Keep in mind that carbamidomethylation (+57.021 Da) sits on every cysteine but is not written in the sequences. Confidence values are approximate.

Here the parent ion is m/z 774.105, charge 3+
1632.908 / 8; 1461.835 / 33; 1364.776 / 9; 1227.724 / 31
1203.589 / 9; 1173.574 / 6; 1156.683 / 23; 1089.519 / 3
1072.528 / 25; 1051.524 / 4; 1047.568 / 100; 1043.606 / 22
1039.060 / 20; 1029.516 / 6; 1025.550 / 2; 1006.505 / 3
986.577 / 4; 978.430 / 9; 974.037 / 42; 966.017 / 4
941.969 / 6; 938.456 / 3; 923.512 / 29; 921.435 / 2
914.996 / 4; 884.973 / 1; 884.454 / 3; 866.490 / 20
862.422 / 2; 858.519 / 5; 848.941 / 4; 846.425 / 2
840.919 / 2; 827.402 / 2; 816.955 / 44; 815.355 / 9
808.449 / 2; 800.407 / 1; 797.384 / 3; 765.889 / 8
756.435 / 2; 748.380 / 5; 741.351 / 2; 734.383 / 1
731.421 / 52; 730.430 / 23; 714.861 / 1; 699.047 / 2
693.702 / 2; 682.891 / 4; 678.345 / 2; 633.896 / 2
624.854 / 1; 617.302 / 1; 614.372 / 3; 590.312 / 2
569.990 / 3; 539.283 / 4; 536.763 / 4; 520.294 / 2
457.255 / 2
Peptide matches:
- IIFTNVGNPHALGQKPLTFPR | 0.99
Matched intensity: 75%
Backbone bonds with an ion: 14 of 20
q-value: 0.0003
Neutral mass: 2319.293 Da
Residues the ladder does not order: G7-N8, P16-L17, T18-R21
What each peak is: y4 = 520.294 | y11 2+ = 614.372 | y12 2+ = 682.891 | y6 = 730.430 | y13 2+ = 731.421 | y15-NH3 2+ = 808.449 | y15 2+ = 816.955 | y7 = 858.519 | y16 2+ = 866.490 | y17-NH3 2+ = 914.996 | y17 2+ = 923.512 | y18 2+ = 974.037 | y8 = 986.577 | y19-NH3 2+ = 1039.060 | y9 = 1043.606 | y19 2+ = 1047.568 | y10 = 1156.683 | y11 = 1227.724 | y12 = 1364.776 | y13 = 1461.835 | y15 = 1632.908

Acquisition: Sample organism: Arabidopsis thaliana. The sample: material: rosette leaf, StrepTactin affinity eluate. Protein digestion was performed with trypsin. Instrument | Q Exactive.